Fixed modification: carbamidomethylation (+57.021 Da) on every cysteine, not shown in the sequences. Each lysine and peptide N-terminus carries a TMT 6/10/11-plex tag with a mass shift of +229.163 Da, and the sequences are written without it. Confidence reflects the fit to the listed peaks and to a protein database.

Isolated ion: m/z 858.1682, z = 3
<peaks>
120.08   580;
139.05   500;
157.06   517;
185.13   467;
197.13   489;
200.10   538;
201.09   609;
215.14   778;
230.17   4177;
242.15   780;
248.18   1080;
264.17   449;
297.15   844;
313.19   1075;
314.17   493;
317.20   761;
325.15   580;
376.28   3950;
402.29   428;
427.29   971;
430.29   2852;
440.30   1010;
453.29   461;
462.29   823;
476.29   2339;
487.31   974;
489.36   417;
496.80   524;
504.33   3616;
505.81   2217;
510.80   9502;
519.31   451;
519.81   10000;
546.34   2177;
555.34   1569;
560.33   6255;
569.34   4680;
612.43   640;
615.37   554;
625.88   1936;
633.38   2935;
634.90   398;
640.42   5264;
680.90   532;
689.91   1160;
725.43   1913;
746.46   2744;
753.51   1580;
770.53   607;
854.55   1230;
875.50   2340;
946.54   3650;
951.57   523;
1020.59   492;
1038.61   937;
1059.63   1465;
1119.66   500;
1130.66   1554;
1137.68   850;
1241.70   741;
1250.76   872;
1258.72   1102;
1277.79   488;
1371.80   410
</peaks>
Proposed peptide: SLPLLM[+15.9949]DSVIQALAELEQK [90%]
Elemental formula: C109[13C]8H200N24[15N]2O35S
Theoretical neutral mass: 2571.4599 Da
Bond coverage: 14 of 18
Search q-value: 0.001
Protein match: N-acetylmuramoyl-L-alanine amidase (PGLYRP2, Q96PD5)
Specificity: one end was not made by the enzyme
Order taken from the database: P3-L4, M6-V9
Fragment ions: {"640.42": "b4", "230.17": "tag ion", "376.28": "y1", "946.54": "y6", "504.33": "y2", "633.38": "y3", "430.29": "b2", "746.46": "y4", "875.50": "y5", "753.51": "b5", "1130.66": "y8", "1059.63": "y7", "1258.72": "y9", "313.19": "int(IQA)", "487.31": "y2-NH3", "1038.61": "b8-CH4SO", "1250.76": "b10-CH4SO", "1137.68": "b9-CH4SO", "317.20": "b1", "1241.70": "y9-NH3", "612.43": "a4", "615.37": "y3-H2O", "951.57": "b7-CH4SO", "314.17": "int(LAE)", "402.29": "a2", "1371.80": "y10"}

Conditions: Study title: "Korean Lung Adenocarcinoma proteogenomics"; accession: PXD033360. Sample: Homo sapiens. Peptides were produced with trypsin as the protease. MS/MS on Q Exactive, fragmentation by HCD.